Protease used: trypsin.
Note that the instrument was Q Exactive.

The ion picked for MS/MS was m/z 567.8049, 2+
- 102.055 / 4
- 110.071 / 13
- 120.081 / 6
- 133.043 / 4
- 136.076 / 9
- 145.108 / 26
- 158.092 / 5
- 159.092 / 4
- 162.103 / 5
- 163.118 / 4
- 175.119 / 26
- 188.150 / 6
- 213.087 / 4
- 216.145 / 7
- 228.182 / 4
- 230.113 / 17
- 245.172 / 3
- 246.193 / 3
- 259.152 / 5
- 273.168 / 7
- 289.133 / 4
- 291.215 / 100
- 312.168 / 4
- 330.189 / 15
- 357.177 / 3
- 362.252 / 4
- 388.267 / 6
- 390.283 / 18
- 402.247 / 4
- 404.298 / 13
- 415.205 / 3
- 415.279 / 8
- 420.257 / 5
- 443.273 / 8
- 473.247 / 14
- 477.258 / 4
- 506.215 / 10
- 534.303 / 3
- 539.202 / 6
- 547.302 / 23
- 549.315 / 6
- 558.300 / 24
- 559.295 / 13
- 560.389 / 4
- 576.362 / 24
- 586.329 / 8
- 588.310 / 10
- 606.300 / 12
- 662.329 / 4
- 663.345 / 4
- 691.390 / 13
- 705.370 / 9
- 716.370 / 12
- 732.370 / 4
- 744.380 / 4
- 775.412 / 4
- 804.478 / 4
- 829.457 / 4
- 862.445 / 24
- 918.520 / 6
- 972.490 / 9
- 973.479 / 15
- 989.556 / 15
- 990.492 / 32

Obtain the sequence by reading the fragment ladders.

For the precursor at m/z 567.8049 in charge state 2+, the neutral mass is 1133.595 Da.

y-ion series, C-terminus onward, starting at 19.018 (water plus a proton):
y1 175.119: +156.101 = R
y ion 547.302: +372.183 = a stretch of undetermined residues
y ion 662.329: +115.027 = D
y ion 775.412: +113.083 = L/I
y ion 862.445: +87.033 = S
Gap from the last y ion to MH+: 272.16 = Q with the terminal +144.10

Here is the b series, read from the N-terminus and starting from a proton (1.007):
b1 273.168: +272.161 = Q with the terminal +144.10
b ion 588.310: +315.142 = a stretch of undetermined residues
b ion 716.370: +128.060 = Q
b ion 829.457: +113.087 = L/I
The gap from the last b ion to the whole peptide (MH+, less water) is 287.13, which corresponds to a gap consistent with M + R, or T + W

b 829.457 plus y 175.119 differs from the neutral mass plus two protons by 131.03 = M

With a calculated mass of 1133.598 Da, (+144.10)-QSLDQLMR is the matched peptide. The masses do not tell L from I, so that choice is not read from the ladders.

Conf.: confident, 99%
Annotation: whole tag = 145.11; y1-NH3 = 158.09; y1 = 175.12; a1 = 245.17; b1 = 273.17; y2-NH3 = 289.13; LDQ internal = 357.18; y4 = 547.30; precursor-NH3++ = 559.30; b4 = 588.31; y5 = 662.33; b5 = 716.37; y6 = 775.41; b6 = 829.46; y7 = 862.45